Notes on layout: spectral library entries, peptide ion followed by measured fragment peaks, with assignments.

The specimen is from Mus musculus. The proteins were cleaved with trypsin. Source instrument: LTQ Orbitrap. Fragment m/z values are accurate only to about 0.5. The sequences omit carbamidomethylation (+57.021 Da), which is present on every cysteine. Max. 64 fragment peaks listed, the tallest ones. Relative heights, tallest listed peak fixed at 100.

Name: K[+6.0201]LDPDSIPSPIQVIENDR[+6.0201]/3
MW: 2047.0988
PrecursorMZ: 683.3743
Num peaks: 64
410.29 12 y(3)
440.34 13 y(7)++
519.71 9
528.54 15
531.25 9
539.30 51 y(4)
545.21 20
546.01 15
559.65 16
566.30 8
576.40 11 b(11)-H2O++
585.30 10 b(11)++
610.21 14
611.42 34
622.48 9
627.29 10
628.66 29
631.60 14
637.48 100 y(11)++
640.18 18
649.46 40 b(12)++
651.68 8
652.39 76 y(5)
653.54 24 y(5) isotope
659.42 11
661.36 23
662.24 18
662.88 24
665.34 43
668.47 28
669.17 14
671.70 33
674.07 38
674.97 21
698.83 35 b(13)++
735.48 11
736.50 18
746.52 17
751.45 30 y(6)
755.43 34 b(14)++
756.27 9
774.44 9
775.53 80 b(7)
776.61 22 b(7) isotope
782.46 9
802.05 11
802.68 9
820.25 19 b(15)++
824.58 8
838.84 17
843.66 12 y(15)++
860.39 33
861.00 11
879.60 29 y(7)
880.64 11 y(7) isotope
891.78 8
912.14 10
916.80 14
917.74 18
949.35 13
959.50 12 b(9)
968.56 9
1035.64 8
1169.69 11 b(11)
Probability: 99%

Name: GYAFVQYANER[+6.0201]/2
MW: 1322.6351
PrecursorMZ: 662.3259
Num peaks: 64
219.20 7
292.27 11 b(3) or y(2)-H2O
424.26 52 y(3)
434.17 27
435.30 19
439.10 19 b(4)
495.31 39 y(4)
497.48 10
510.10 10
513.18 10
538.27 29 b(5)
540.11 13
545.43 9
552.53 15 y(9)++
557.44 7
565.59 9
577.50 12
589.55 10
591.16 8
594.40 23
609.23 13
615.36 12
616.64 14
617.56 46
618.46 11
619.32 36
623.59 15
626.04 41
626.81 28
628.24 8
631.07 19
632.46 11
635.65 8
637.18 9
637.87 16
639.23 31
640.18 21
641.21 13
643.63 32
644.60 78
645.84 11
647.68 53
649.08 35
649.90 42
650.94 24
651.91 19
653.00 40 precursor-H2O++
653.69 22
687.65 10
690.33 19
706.63 7
730.41 11
766.01 16
786.41 100 y(6)
797.27 9
829.35 27 b(7)
830.24 9 b(7) isotope
885.35 70 y(7)
891.45 9
900.47 39 b(8)
1031.96 13
1032.68 21 y(8)
1103.29 12
1143.58 10 b(10)
Probability: 99%

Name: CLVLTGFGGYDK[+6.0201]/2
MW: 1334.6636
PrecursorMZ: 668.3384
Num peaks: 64
229.25 5
246.12 27 a(2)
274.09 24 b(2)
345.07 4 a(3)
356.29 3
373.22 87 b(3)
374.26 3 b(3) isotope
375.12 3 y(7)++
387.07 3
395.11 3
431.08 3 y(3)
456.24 4
458.25 5 a(4)
468.99 4
486.06 16 b(4)
488.18 8 y(4)
522.59 5
543.33 3
544.58 9
545.32 25 y(5)
546.25 3 y(5) isotope
559.10 4
560.32 3
569.18 16 b(5)-H2O
587.18 22 b(5)
624.59 4
632.10 5
637.57 3
641.11 5
644.41 5 b(6)
645.88 5
649.33 10
650.15 22
650.85 11
653.67 5
654.55 4
655.75 5
658.59 21
659.27 68 precursor-H2O++
692.42 14 y(6)
710.16 3
745.28 5
748.38 8
749.38 80 y(7)
773.30 8 b(7)-H2O
791.31 8 b(7)
830.34 5 b(8)-H2O
846.41 2
847.43 3
848.22 4 b(8)
849.33 11
850.33 82 y(8)
865.51 3
945.39 6 y(9)-H2O
960.50 3
962.82 35
963.50 100 y(9)
1044.57 5 y(10)-H2O
1050.49 4 b(10)-H2O
1060.13 3
1061.86 28
1062.49 73 y(10)
1068.34 6 b(10)
1183.43 3 b(11)
Probability: 99%

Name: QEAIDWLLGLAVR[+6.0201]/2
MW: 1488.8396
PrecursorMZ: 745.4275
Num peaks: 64
280.29 5 y(2)
351.37 10 y(3)
464.53 6 y(4)
488.31 25
489.35 8
520.72 3
521.40 26 y(5)
522.48 3 y(5) isotope
539.44 10 b(5)-H2O
540.34 5
578.89 4
632.22 4
634.52 19 y(6)
635.66 9 y(6) isotope
671.64 3
672.85 5
687.62 3
709.43 4
710.30 3
714.46 4
718.69 4
721.78 18
723.46 3
724.56 6
726.15 12
727.62 16
728.45 7
731.03 4
736.09 7
736.72 100 precursor-H2O++
737.62 8
835.49 3
838.07 3
839.05 5
839.67 5
840.57 3
856.38 3 b(7)
914.65 3
933.53 13 y(8)
934.67 9 y(8) isotope
935.65 3
952.05 5
952.80 3
961.59 3
963.66 3
969.40 5
1001.50 28
1002.49 22
1003.52 7
1009.43 7
1026.43 4
1028.60 3
1048.71 13 y(9)
1049.63 7 y(9) isotope
1099.65 2
1122.55 5
1161.59 3
1211.53 3
1229.60 3
1232.68 3
1310.04 3
1342.61 3
1343.65 7
1344.71 4
Probability: 99%